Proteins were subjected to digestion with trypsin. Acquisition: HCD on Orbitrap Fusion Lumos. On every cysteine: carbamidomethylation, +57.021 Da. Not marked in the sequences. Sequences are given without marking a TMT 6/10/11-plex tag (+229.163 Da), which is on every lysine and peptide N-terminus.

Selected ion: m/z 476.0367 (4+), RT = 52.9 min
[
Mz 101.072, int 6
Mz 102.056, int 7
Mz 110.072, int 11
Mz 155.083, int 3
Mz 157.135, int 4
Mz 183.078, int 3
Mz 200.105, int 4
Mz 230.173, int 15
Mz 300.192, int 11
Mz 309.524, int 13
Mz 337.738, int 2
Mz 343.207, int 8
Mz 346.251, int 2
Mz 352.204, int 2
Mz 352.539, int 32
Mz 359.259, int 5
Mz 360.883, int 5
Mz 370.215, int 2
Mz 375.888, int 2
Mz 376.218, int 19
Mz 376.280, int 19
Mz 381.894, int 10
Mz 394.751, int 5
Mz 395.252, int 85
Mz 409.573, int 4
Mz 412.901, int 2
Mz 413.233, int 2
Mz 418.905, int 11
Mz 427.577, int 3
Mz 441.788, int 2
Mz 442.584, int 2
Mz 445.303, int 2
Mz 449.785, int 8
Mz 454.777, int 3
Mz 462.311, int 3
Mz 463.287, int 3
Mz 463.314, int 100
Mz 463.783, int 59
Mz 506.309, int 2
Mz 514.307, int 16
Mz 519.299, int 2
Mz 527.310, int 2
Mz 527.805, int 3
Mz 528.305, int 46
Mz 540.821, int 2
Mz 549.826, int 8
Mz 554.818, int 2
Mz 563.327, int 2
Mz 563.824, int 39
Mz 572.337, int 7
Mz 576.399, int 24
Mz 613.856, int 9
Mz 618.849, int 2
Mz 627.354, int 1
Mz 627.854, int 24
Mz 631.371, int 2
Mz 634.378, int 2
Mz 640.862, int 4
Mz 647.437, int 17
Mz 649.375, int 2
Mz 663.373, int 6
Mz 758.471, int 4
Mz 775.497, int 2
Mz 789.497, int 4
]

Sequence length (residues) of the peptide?
Peptide length = 11 residues.

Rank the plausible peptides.
SKDHEAQAISK
Estimated confidence: very strong
Other candidates: none

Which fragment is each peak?
101.072 (Q immonium), 102.056 (E immonium), 110.072 (H immonium), 200.105 (internal-AQ), 230.173 (tag ion), 309.524 (b4+++), 337.738 (b2++), 352.539 (b5+++), 376.218 (b6+++), 376.280 (y1), 395.252 (b3++), 418.905 (b7+++), 442.584 (b8+++), 445.303 (y2-H2O), 454.777 (b4-H2O++), 463.314 (y2), 463.783 (b4++), 519.299 (b5-H2O++), 528.305 (b5++), 554.818 (b6-H2O++), 563.824 (b6++), 576.399 (y3), 618.849 (b7-H2O++), 627.854 (b7++), 634.378 (p+++), 647.437 (y4), 663.373 (b8++), 758.471 (y5-NH3), 775.497 (y5), 789.497 (b3)

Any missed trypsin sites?
1, C-terminal to K2.

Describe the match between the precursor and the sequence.
Theoretical m/z = 476.0319, thus error = +10.0 ppm.

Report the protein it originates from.
Aldehyde dehydrogenase (Dhaf_2181, B8FSK4), residues 370 to 380.

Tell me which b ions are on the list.
b2, b3, b4, b5, b6, b7 and b8.